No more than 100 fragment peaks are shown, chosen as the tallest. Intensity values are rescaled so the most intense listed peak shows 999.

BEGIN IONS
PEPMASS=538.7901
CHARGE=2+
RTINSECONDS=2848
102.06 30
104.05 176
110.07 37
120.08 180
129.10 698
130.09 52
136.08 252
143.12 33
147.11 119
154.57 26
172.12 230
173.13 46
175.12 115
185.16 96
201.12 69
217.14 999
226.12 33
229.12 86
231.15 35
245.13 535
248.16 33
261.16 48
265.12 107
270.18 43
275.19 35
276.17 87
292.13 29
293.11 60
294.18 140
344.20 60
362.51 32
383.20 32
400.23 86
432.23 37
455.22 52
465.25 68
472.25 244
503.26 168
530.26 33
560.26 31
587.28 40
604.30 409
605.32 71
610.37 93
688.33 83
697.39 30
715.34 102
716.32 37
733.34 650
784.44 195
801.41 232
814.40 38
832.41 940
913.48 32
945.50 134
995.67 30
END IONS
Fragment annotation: 147.11 y1 +K, 261.16 y2 +N, 472.25 y4 +PN, 587.28 y5 +D, 688.33 y6 +T, 801.41 y7 +L, 465.25 y8 2+ +K, 276.17 b2 +FK, 605.32 b5 +LTD, 129.10 y1-H2O, 130.09 y1-NH3, 455.22 y4-NH3, 120.08 F immonium
Top candidate: FKLTDPNNK
Conf.: 99%
Mods: none | Molecular formula: C48H77N13O15 | Calculated mass: 1075.5662 Da | Precursor mass error: -0.5 ppm | Share of listed intensity explained: 24% | Cleavages seen: 7 of 8 | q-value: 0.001 | Neutral mass: 1075.566 Da | Order taken from the database: P6-N7
Probably mixed in: YESSPLPQR (2+), giving 175.12 y1, 293.11 b2, 400.23 y3, 610.37 y5, 697.39 y6, 913.48 y8

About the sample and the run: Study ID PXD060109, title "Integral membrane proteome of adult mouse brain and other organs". Sample source (organism): Mus musculus. Cleaved with trypsin.